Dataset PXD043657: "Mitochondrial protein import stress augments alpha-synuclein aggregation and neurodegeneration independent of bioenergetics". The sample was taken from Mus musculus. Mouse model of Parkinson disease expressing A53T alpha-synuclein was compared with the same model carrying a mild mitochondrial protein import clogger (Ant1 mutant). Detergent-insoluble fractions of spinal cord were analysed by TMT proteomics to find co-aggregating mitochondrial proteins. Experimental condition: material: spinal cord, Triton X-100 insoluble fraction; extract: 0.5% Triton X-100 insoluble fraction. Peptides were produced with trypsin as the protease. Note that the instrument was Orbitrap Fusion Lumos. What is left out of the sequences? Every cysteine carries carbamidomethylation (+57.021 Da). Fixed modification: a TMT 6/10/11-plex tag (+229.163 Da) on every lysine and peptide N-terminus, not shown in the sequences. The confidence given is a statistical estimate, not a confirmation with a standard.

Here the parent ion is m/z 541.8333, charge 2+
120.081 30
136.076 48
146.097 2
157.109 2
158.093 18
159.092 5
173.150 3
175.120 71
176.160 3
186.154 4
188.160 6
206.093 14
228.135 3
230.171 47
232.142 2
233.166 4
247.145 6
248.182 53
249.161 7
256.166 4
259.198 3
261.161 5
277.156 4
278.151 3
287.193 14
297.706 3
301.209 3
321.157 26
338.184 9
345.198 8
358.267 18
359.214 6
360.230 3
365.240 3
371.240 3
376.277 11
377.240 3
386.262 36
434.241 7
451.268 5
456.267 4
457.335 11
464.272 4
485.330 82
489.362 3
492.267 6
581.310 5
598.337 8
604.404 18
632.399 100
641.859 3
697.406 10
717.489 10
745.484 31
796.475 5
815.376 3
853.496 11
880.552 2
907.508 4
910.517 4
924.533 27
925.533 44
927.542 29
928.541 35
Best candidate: GVVFLYR
Reliability: 0.99
Formula: C50[13C]4H84N11[15N]O11
From protein: Brevican core protein (Bcan, Q61361)
Precursor neutral mass: 1081.652 Da
Assigned peaks: 632.399 b4 | 485.330 b3 | 175.120 y1 | 136.076 immonium Y | 230.171 whole tag | 386.262 b2 | 745.484 b5 | 120.081 immonium F | 321.157 y2-17 | 604.404 a4 | 158.093 y1-17 | 358.267 a2 | 287.193 b1 | 457.335 a3 | 717.489 a5 | 697.406 y5 | 338.184 y2 | 598.337 y4 | 434.241 y3-17 | 249.161 internal LY-28 | 247.145 internal VF | 451.268 y3 | 581.310 y4-17 | 796.475 y6 | 261.161 internal FL | 233.166 internal FL-28 | 277.156 internal LY | 259.198 a1 | 360.230 internal VFL | 157.109 y1-18